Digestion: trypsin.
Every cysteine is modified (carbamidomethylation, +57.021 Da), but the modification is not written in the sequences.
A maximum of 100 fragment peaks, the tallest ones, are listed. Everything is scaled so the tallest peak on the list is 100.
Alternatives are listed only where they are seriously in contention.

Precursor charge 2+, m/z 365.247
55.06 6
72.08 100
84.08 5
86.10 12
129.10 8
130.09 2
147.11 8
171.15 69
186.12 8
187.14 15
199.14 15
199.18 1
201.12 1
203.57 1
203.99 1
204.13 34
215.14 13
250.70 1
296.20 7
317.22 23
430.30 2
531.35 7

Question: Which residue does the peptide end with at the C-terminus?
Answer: Lysine (K)

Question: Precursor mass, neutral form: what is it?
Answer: From (m/z − 1.00728) × 2 we get 728.479 Da.

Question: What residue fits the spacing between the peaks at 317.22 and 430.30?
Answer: The gap equals 113.08 and corresponds to leucine or isoleucine (L/I), which has a residue mass of 113.08.

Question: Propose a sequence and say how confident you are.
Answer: VVTLIGK (secure, 99%)

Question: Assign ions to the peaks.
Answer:
mz,ion
147.11,y1
204.13,y2
317.22,y3
430.30,y4
531.35,y5
199.14,b2
129.10,y1-H2O
130.09,y1-NH3
186.12,y2-H2O
171.15,a2
187.14,int. TL-CO
201.12,int. VT
215.14,int. TL
72.08,V immonium
84.08,K-NH3 immonium
86.10,L/I immonium

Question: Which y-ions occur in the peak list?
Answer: y1, y2, y3, y4 and y5.